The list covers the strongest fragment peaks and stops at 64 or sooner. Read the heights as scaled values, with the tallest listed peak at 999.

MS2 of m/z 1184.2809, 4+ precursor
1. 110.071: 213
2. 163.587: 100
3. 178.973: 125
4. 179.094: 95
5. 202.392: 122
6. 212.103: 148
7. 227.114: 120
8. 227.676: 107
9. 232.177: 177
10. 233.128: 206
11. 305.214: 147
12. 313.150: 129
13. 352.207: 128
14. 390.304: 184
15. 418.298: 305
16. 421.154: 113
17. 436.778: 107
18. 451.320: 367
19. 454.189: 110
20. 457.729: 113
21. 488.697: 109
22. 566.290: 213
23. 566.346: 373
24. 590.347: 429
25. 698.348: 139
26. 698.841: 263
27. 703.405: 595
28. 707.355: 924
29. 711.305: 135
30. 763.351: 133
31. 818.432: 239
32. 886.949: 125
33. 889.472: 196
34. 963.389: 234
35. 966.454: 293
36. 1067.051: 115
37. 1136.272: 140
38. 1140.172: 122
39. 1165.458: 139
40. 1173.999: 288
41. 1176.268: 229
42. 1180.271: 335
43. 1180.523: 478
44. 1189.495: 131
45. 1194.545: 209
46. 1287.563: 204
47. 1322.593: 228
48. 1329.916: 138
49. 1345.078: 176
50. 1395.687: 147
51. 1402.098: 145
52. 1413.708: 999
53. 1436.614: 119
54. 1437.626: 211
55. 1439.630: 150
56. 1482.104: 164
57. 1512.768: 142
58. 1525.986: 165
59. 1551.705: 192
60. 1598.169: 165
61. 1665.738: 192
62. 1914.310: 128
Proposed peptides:
  [TMTpro]-IGDTC[Carbamidomethyl]DNNQDIDEDGHQNNLDNC[Carbamidomethyl]PYVPNANQADHDK[TMTpro]	90%
Formula: C180[13C]14H295N55[15N]4O75S2
Mass error: +1.5 ppm
Share of listed intensity explained: 57%
Bond coverage: 16 of 35
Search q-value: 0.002
Species: Homo sapiens
Observed mass: 4733.094 Da
Peak assignments: 110.071 [H immonium], 212.103 [internal-PN], 305.214 [tag ion], 352.207 [y3²⁺], 390.304 [a1], 418.298 [b1], 421.154 [internal-C[Carbamidomethyl]PY], 451.320 [y1], 566.290 [y7²⁺], 566.346 [y2], 590.347 [b3], 698.348 [y10-H2O²⁺], 698.841 [y10-NH3²⁺], 703.405 [y3], 707.355 [y10²⁺], 818.432 [y4], 886.949 [y13²⁺], 889.472 [y5], 966.454 [b6], 1194.545 [b8], 1322.593 [b9], 1395.687 [y10-H2O], 1413.708 [y10], 1437.626 [b10], 1512.768 [y11], 1665.738 [b12], 1914.310 [b31-H2O²⁺]

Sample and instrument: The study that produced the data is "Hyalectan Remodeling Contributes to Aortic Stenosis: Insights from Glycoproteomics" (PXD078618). Biological source: Homo sapiens. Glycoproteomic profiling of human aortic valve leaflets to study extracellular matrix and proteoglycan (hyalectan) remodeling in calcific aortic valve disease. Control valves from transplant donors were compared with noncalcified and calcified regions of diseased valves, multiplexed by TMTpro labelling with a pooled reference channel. Sample details: material: aortic valve leaflet; extract: guanidine HCl extract, glycopeptide enriched (HILIC-Z); multiplexed groups: control valve, noncalcified and calcified regions of diseased valve, pooled reference. The protein sample was treated with trypsin for digestion. Which instrument and fragmentation? Orbitrap Ascend and HCD.